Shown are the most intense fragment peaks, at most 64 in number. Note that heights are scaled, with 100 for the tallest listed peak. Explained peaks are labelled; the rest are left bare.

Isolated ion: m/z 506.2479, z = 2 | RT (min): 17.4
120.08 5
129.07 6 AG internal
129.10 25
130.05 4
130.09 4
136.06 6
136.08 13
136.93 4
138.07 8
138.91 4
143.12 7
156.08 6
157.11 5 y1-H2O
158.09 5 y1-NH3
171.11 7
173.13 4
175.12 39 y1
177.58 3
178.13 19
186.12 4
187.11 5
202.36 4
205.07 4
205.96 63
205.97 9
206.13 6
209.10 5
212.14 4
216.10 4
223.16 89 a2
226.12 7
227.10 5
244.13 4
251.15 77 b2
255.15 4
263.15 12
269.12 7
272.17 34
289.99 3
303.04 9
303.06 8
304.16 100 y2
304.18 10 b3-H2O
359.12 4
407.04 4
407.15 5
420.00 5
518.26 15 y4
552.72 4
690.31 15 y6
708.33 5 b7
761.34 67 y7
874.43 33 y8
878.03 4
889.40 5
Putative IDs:
#1 HLAGDVDER | 99%
Mods: none; Mass error: +3.1 ppm; Bonds covered: 6 of 8; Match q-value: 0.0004; Source protein: Cell migration-inducing and hyaluronan-binding protein (CEMIP, Q8WUJ3); Residues: 560-568; Organism: Homo sapiens; Observed mass: 1010.481 Da; Order not fixed by the main ion series: G4-D5, V6-D7

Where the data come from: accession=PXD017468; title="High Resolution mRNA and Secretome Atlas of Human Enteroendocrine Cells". This sample is of Homo sapiens origin. Sample details: material: organoid conditioned medium; treatment: forskolin; dose: 10 µM; time: 24 h secretion after 5 days differentiation; extract: 10 kDa filtrate, endogenous peptides. The digesting enzyme was trypsin. The instrument in this experiment was Q Exactive HF; ions were fragmented by HCD.